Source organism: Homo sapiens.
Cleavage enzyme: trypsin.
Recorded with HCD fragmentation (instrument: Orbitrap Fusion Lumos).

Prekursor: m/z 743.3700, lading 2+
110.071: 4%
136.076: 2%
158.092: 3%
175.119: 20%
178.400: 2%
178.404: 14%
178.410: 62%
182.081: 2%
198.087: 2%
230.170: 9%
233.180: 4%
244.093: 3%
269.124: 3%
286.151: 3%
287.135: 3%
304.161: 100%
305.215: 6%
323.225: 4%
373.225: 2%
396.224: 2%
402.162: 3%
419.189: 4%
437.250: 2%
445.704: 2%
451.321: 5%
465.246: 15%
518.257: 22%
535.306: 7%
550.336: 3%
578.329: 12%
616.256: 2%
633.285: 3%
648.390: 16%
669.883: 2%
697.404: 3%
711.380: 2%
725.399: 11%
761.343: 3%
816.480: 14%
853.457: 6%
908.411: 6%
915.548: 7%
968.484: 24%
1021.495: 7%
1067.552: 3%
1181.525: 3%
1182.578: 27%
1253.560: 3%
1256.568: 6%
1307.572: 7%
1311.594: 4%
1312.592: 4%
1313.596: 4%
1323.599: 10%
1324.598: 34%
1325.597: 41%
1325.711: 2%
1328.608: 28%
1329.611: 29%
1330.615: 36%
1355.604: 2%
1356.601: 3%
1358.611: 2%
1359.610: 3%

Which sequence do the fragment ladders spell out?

The 2+ precursor at m/z 743.3700 corresponds to a neutral mass of 1484.725 Da.

Take water plus a proton (19.018) as the start and read the y series from the C-terminus:
y1 175.119: +156.101 = R
y2 304.161: +129.042 = E
y3 419.189: +115.028 = D
y4 518.257: +99.068 = V
y5 633.285: +115.028 = D
y6 761.343: +128.058 = Q
y7 908.411: +147.068 = F
y8 1021.495: +113.084 = L/I
The whole peptide (MH+) lies 464.24 above the last y ion, matching C(+57.02) with the terminal +304.21

b series, read from the N-terminus, beginning at a proton (1.007):
b1 465.246: +464.239 = C(+57.02) with the terminal +304.21
b2 578.329: +113.083 = L/I
b3 725.399: +147.070 = F
b4 853.457: +128.058 = Q
b5 968.484: +115.027 = D
b6 1067.552: +99.068 = V
b7 1182.578: +115.026 = D
Gap between the last b ion and the whole peptide (MH+, less water): 285.14 = possibly E + R, or V + W (order not shown)

The peptide matched here is (tmtpro)-C(cam)LFQDVDER; its mass is calculated as 1484.725 Da. The ladders do not distinguish L from I.

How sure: very strong, 99%
Assigned peaks: 158.092 -> y1-NH3; 175.119 -> y1; 244.093 -> internal QD; 286.151 -> y2-H2O; 287.135 -> y2-NH3; 304.161 -> y2; 305.215 -> whole tag; 402.162 -> y3-NH3; 419.189 -> y3; 437.250 -> a1; 445.704 -> y7-H2O^2; 465.246 -> b1; 518.257 -> y4; 550.336 -> a2; 578.329 -> b2; 616.256 -> y5-NH3; 633.285 -> y5; 697.404 -> a3; 725.399 -> b3; 761.343 -> y6; 853.457 -> b4; 908.411 -> y7; 968.484 -> b5; 1021.495 -> y8; 1067.552 -> b6; 1182.578 -> b7